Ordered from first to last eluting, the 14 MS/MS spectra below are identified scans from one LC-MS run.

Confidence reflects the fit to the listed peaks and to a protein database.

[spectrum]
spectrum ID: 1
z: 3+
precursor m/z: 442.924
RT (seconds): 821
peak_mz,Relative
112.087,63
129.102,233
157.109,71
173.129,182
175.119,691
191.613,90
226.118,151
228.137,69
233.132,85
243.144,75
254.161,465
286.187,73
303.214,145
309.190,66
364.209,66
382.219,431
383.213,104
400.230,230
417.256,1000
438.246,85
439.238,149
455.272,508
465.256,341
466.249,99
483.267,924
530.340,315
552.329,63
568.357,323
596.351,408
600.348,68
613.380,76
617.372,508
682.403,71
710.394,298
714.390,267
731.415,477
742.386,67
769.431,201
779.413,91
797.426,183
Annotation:
112.087: imm(R-NH3)
157.109: y1-H2O
175.119: y1
191.613: b3^2
226.118: internal PQ
233.132: b4-H2O^2
243.144: internal NK
254.161: b2
286.187: y2-NH3
303.214: y2
309.190: y5^2
364.209: b3-H2O
382.219: b3
400.230: y3-NH3
417.256: y3
455.272: a4
465.256: b4-H2O
483.267: b4
530.340: y4
568.357: a5
596.351: b5
600.348: y5-NH3
617.372: y5
682.403: a6
710.394: b6
714.390: y6-NH3
731.415: y6
769.431: a7
779.413: b7-H2O
797.426: b7
Candidate: RPQTLNSINKR [99%]

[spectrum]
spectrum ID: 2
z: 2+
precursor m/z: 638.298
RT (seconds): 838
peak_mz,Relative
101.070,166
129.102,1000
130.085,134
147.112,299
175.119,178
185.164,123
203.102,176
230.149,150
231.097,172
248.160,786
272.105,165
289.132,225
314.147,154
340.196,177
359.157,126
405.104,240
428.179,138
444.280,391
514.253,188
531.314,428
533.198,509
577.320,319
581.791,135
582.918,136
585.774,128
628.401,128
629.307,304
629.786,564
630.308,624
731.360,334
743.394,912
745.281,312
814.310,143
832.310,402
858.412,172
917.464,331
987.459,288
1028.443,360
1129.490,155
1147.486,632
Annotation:
129.102: y1-H2O
130.085: y1-NH3
147.112: y1
230.149: y2-H2O
248.160: y2
272.105: b2-NH3
289.132: b2
405.104: internal C[Carbamidomethyl]ED
444.280: y4
531.314: y5
533.198: b4
629.307: y6-NH3
629.786: precursor-NH3^2
743.394: y7
745.281: b6
814.310: b7-H2O
832.310: b7
858.412: y8
987.459: y9
1028.443: b9
1129.490: b10
1147.486: y10
Candidate: KC[Carbamidomethyl]EDPDSPVTK [99%]

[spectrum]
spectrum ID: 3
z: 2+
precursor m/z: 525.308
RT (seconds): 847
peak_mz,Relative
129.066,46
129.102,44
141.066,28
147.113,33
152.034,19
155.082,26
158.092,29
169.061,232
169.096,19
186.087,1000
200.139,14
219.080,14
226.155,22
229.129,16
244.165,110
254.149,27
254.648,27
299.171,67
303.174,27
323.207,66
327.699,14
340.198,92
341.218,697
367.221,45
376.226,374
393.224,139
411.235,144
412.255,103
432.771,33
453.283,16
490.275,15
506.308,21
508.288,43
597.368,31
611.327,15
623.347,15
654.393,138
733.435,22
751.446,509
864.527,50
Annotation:
129.102: y1-H2O
147.113: y1
155.082: internal PG
158.092: a2
169.061: b2-NH3
169.096: internal AP
186.087: b2
200.139: internal KA
226.155: y2-H2O
244.165: y2
299.171: b3
323.207: y3-H2O
327.699: y7^2
340.198: internal PGGK
341.218: y3
376.226: y8^2
411.235: internal PGGKA
412.255: y4
432.771: y9^2
508.288: internal PGGKAP
597.368: y6
654.393: y7
751.446: y8
864.527: y9
Candidate: GQLPGGKAPPK [99%]

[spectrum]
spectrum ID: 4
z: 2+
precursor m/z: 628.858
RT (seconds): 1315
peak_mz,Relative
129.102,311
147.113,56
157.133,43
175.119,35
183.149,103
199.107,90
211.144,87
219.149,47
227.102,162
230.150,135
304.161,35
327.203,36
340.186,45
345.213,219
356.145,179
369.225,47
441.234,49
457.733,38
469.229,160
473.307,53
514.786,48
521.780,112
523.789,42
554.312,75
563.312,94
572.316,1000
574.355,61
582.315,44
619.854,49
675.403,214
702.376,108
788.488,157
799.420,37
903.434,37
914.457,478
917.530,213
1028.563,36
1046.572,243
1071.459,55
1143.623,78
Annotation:
129.102: y1-H2O
147.113: y1
183.149: a2
199.107: internal PT
211.144: b2
227.102: internal PE
230.150: y2-H2O
327.203: y3-H2O
340.186: b3
345.213: y3
356.145: internal PEE
441.234: a4
469.229: b4
473.307: y4
514.786: y9-H2O^2
523.789: y9^2
563.312: y10-H2O^2
572.316: y10^2
574.355: y5
582.315: b5
619.854: precursor-H2O^2
675.403: y6
788.488: y7
917.530: y8
1028.563: y9-H2O
1046.572: y9
1143.623: y10
Candidate: LPEEITTKPTK [99%]

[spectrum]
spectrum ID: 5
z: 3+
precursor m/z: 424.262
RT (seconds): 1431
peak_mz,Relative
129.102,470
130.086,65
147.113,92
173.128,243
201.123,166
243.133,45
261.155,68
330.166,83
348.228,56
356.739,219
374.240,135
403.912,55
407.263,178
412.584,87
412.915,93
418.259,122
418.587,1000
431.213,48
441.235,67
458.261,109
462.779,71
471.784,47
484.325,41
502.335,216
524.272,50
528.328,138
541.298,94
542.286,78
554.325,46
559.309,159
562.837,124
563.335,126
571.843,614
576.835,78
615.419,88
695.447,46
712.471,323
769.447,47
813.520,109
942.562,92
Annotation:
129.102: y1-H2O
130.086: y1-NH3
147.113: y1
173.128: internal SL-CO
201.123: internal SL
243.133: internal LE
261.155: y2
330.166: internal SLE
348.228: y6-NH3^2
356.739: y6^2
374.240: y3
407.263: y7^2
418.259: precursor-H2O^3
418.587: precursor-NH3^3
431.213: internal SLET
441.235: b4-NH3
458.261: b4
462.779: y8-H2O^2
471.784: y8^2
484.325: y4-H2O
502.335: y4
528.328: y9^2
541.298: b5-H2O
542.286: b5-NH3
554.325: b10-NH3^2
559.309: b5
562.837: b10^2
563.335: b10^2 iso1
571.843: y10^2
615.419: y5
695.447: y6-NH3
712.471: y6
769.447: b7
813.520: y7
942.562: y8
Candidate: KSLETPIKLNK [99%]

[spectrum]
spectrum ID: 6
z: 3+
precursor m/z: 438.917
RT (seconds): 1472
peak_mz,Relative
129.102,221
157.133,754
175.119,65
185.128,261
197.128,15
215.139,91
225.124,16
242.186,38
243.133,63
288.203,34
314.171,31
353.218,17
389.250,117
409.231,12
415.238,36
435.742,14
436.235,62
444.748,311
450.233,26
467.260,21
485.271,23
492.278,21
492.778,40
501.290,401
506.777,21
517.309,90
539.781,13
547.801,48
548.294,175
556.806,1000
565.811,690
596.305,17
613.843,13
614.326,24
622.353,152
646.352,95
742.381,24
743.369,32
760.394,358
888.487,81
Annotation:
157.133: a2
175.119: y1
185.128: b2
197.128: internal TL-H2O
215.139: internal TL
225.124: internal LE-H2O
242.186: internal LK
243.133: internal LE
288.203: y2
314.171: b3
389.250: y3
415.238: y10^3
435.742: y7-H2O^2
436.235: y7-NH3^2
444.748: y7^2
485.271: internal ELKN
492.778: y8-NH3^2
501.290: y8^2
517.309: y4
556.806: y9-H2O^2
565.811: y9^2
613.843: y10-NH3^2
622.353: y10^2
646.352: y5
742.381: y6-H2O
743.369: y6-NH3
760.394: y6
888.487: y7
Candidate: ALELKNEQTLR [99%]

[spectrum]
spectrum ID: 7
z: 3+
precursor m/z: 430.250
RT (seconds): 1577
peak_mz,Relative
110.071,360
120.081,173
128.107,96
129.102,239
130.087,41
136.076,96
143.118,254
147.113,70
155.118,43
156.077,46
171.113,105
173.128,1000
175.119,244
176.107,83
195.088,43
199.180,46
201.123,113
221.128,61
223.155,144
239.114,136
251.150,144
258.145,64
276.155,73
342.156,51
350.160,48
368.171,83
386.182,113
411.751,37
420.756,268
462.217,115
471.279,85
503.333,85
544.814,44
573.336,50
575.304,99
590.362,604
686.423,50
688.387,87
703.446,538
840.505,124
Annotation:
110.071: imm(H)
120.081: imm(F)
173.128: a2
175.119: y1
201.123: b2
223.155: internal HL-CO
239.114: internal TH
251.150: internal HL
368.171: internal FTH-H2O
386.182: internal FTH
411.751: y7-H2O^2
420.756: y7^2
471.279: y8^2
503.333: y4
544.814: y9^2
573.336: y5-NH3
590.362: y5
686.423: y6-NH3
703.446: y6
840.505: y7
Candidate: TVFTHLSSLKR [99%]

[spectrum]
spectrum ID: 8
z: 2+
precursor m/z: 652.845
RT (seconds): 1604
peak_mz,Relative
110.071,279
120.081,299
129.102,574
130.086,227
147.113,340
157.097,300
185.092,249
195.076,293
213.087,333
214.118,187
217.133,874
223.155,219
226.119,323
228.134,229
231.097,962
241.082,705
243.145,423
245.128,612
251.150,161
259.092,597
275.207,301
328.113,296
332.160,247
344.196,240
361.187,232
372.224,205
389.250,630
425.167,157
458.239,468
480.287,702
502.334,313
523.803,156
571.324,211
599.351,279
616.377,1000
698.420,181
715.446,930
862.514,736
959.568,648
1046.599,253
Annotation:
120.081: imm(F)
129.102: y1-H2O
130.086: y1-NH3
147.113: y1
157.097: internal SP-CO
185.092: internal SP
214.118: internal VN
217.133: internal PF-CO
228.134: internal NI
231.097: a2
241.082: b2-H2O
243.145: internal NK
245.128: internal PF
259.092: b2
275.207: y2
328.113: b3-H2O
332.160: internal SPF
344.196: internal PFV
361.187: internal FVN
372.224: y3-NH3
389.250: y3
425.167: b4-H2O
458.239: internal PFVN
480.287: y8^2
502.334: y4
523.803: y9^2
571.324: internal PFVNI
599.351: y5-NH3
616.377: y5
698.420: y6-NH3
715.446: y6
862.514: y7
959.568: y8
1046.599: y9
Candidate: EESPFVNINKK [99%]

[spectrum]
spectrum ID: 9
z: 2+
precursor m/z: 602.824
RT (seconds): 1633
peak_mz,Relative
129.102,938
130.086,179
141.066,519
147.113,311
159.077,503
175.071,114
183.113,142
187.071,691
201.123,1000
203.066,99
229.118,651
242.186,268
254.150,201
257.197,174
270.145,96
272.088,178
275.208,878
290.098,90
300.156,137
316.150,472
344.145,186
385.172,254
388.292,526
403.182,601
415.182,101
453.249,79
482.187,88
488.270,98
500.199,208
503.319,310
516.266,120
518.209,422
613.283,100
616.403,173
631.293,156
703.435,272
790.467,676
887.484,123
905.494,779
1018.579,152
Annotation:
129.102: y1-H2O
130.086: y1-NH3
147.113: y1
159.077: a2
175.071: internal SS
183.113: internal SL-H2O
187.071: b2
201.123: internal SL
203.066: internal DS
229.118: internal DL
242.186: internal IK
257.197: y2-H2O
272.088: internal DSS-H2O
275.208: y2
290.098: internal DSS
300.156: b3
316.150: internal LDS
344.145: internal DLD
388.292: y3
403.182: internal LDSS
415.182: b4
453.249: y8^2
503.319: y4
616.403: y5
703.435: y6
790.467: y7
887.484: y8-H2O
905.494: y8
1018.579: y9
Candidate: ADLDSSLDIKK [99%]

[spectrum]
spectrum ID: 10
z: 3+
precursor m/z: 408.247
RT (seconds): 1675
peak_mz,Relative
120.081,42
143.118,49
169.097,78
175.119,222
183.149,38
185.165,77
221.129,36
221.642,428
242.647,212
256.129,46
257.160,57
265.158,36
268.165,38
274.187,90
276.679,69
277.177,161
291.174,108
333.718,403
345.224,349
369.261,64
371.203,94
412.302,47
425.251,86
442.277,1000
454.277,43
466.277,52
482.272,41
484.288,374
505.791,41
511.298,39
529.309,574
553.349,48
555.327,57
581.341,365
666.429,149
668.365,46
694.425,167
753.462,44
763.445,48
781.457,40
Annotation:
169.097: internal PA
175.119: y1
185.165: a2
221.642: y4^2
242.647: b4^2
256.129: internal SPA
257.160: y2-NH3
265.158: y5^2
268.165: internal PAV
274.187: y2
291.174: b5^2
345.224: y3
369.261: b3
371.203: internal VRD
425.251: y4-NH3
442.277: y4
466.277: b4-H2O
482.272: internal RDPL
484.288: b4
505.791: y9^2
511.298: y5-H2O
529.309: y5
553.349: a5
555.327: y10^2
581.341: b5
666.429: a6
694.425: b6
753.462: a7
763.445: b7-H2O
781.457: b7
Candidate: LVRDPLSPAVR [99%]

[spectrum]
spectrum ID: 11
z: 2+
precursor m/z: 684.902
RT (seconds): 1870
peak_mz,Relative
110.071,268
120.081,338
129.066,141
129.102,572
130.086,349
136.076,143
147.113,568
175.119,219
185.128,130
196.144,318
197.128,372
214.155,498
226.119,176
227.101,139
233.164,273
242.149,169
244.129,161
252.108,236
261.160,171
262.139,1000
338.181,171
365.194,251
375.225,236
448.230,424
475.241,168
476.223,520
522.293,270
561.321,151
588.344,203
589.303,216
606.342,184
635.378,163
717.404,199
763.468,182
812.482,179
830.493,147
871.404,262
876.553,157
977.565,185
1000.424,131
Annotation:
110.071: imm(H)
120.081: imm(F)
129.102: y1-H2O
130.086: y1-NH3
147.113: y1
214.155: a2
233.164: internal IF-CO
242.149: b2
244.129: y2-H2O
252.108: internal NH
261.160: internal IF
262.139: y2
338.181: b3-H2O
365.194: internal INH
375.225: y3
475.241: b4-H2O
476.223: b4-NH3
522.293: y4
589.303: b5-NH3
606.342: b5
635.378: y5
717.404: b6-NH3
763.468: y6
830.493: b7-NH3
876.553: y7
977.565: b8-NH3
Candidate: QINHLKIFIDK [99%]

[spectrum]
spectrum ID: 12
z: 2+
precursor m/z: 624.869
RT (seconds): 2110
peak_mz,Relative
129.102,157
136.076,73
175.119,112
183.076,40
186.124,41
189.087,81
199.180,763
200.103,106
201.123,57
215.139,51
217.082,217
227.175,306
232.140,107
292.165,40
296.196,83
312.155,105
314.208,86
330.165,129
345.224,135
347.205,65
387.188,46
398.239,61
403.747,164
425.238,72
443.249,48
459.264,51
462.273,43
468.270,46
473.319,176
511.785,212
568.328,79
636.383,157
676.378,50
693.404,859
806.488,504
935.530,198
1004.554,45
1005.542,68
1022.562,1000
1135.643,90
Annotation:
136.076: imm(Y)
175.119: y1
189.087: internal SE-CO
199.180: a2
201.123: internal LS
217.082: internal SE
227.175: b2
232.140: y2
292.165: internal YK
296.196: b3-H2O
312.155: internal LSE-H2O
314.208: b3
330.165: internal LSE
345.224: y3
347.205: y6^2
387.188: internal SELG
403.747: y7^2
425.238: b4-H2O
443.249: b4
459.264: y8-H2O^2
462.273: internal LGYK
468.270: y8^2
473.319: y4
511.785: y9^2
568.328: y10^2
636.383: y5
676.378: y6-NH3
693.404: y6
806.488: y7
935.530: y8
1004.554: y9-H2O
1005.542: y9-NH3
1022.562: y9
1135.643: y10
Candidate: LLSELGYKLGR [99%]

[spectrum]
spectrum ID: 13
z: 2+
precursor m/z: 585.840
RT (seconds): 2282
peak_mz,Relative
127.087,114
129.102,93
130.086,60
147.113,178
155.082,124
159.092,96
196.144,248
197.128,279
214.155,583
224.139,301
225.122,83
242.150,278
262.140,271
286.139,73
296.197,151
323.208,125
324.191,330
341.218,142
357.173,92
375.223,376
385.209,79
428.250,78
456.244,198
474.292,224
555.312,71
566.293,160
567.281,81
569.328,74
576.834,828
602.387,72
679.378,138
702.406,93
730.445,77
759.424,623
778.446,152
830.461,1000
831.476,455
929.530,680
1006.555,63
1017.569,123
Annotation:
129.102: y1-H2O
130.086: y1-NH3
147.113: y1
214.155: a2
224.139: b2-H2O
225.122: b2-NH3
242.150: b2
262.140: y2
286.139: internal GDI
323.208: b3-H2O
324.191: b3-NH3
341.218: b3
375.223: y3
385.209: internal GDIV
474.292: y4
566.293: b6-H2O
567.281: b6-NH3
576.834: precursor-H2O^2
679.378: b7-H2O
702.406: y6
759.424: y7
778.446: b8-H2O
830.461: y8
929.530: y9
1006.555: b10-H2O
Candidate: QLVAGDIVLDK [99%]

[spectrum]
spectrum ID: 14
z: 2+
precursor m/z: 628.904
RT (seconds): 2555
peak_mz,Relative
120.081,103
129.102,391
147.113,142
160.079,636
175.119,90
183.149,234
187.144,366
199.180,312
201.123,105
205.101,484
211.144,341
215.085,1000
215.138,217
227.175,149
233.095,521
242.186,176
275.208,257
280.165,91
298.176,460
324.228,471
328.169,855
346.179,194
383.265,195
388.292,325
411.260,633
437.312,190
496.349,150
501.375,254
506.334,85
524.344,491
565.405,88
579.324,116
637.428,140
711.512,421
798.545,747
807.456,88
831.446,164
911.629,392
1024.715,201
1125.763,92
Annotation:
129.102: y1-H2O
147.113: y1
183.149: internal PI-CO
187.144: internal TL-CO
199.180: internal LI-CO
201.123: internal IS
205.101: a2
211.144: internal PI
215.085: b2-H2O
215.138: internal TL
227.175: internal LI
233.095: b2
242.186: internal LK
275.208: y2
280.165: internal ISP-H2O
298.176: internal ISP
324.228: internal PII
328.169: b3-H2O
346.179: b3
388.292: y3
411.260: internal LISP
437.312: internal PIIL
501.375: y4
565.405: internal PIILK
711.512: y6
798.545: y7
911.629: y8
1024.715: y9
1125.763: y10
Candidate: MTLISPIILKK [99%]

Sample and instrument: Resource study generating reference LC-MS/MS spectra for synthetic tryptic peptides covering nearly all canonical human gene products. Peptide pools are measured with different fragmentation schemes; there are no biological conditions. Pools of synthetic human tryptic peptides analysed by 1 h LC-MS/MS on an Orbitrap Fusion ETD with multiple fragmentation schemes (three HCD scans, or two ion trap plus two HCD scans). Experimental condition: run type: standard. Method used for fragmentation: HCD. Source: synthetic peptides.